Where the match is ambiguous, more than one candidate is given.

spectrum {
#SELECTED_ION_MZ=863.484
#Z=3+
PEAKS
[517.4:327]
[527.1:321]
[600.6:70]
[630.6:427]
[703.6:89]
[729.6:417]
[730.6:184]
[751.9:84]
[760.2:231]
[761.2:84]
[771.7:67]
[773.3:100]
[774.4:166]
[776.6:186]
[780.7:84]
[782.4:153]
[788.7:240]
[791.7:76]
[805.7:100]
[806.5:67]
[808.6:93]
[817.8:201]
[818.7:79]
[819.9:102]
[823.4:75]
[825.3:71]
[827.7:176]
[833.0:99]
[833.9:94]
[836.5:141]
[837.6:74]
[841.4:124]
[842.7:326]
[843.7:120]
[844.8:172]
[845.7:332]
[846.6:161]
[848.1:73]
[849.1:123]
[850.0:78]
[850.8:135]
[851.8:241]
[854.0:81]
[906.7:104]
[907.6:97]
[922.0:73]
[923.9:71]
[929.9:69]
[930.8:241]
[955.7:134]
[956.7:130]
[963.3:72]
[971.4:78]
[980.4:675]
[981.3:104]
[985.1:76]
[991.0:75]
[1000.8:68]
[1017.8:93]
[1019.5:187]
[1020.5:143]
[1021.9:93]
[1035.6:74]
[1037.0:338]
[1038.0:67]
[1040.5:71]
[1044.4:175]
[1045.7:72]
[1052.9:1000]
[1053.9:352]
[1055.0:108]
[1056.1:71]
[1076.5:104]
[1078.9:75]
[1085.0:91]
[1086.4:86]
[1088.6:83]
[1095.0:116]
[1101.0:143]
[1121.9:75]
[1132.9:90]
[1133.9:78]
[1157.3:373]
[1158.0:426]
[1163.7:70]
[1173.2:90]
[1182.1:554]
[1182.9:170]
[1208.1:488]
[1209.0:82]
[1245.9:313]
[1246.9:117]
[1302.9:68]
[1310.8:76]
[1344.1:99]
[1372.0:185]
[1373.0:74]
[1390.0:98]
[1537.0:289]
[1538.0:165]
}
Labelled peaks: 517.4: y4, 527.1: y9++, 600.6: y10++, 630.6: y5, 729.6: y6, 730.6: y6 isotope, 760.2: b14-H2O++, 788.7: b7, 808.6: b15-H2O++, 817.8: b15++, 842.7: y7, 843.7: y7 isotope, 850.8: y15++, 930.8: b17++, 955.7: y8, 980.4: b18++, 1017.8: b9, 1037.0: b19++, 1040.5: y18++, 1052.9: y9, 1053.9: y9 isotope, 1101.0: b20++, 1157.3: b21++, 1182.1: y21++, 1208.1: b22++, 1245.9: b11, 1246.9: b11 isotope, 1302.9: b12, 1344.1: y12, 1390.0: b13, 1537.0: b14, 1538.0: b14 isotope
Suggested sequence: LIPSVDYTQDIGSFPLLVLQITR (confidence 99%)
Modifications: none
Elemental formula: C120H194N28O35
Intensity explained: 54%
Cleavages seen: 17 of 22
Precursor neutral mass: 2587.430 Da
Stretches of unproven order: P3-V5, D6-Y7, D10-I11

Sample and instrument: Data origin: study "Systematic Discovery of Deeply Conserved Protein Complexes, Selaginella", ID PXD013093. Organism of origin: Selaginella moellendorffii. The digest was prepared with trypsin. Source instrument: Orbitrap Fusion Lumos. MS2 resolution: low (0.5 m/z tolerance).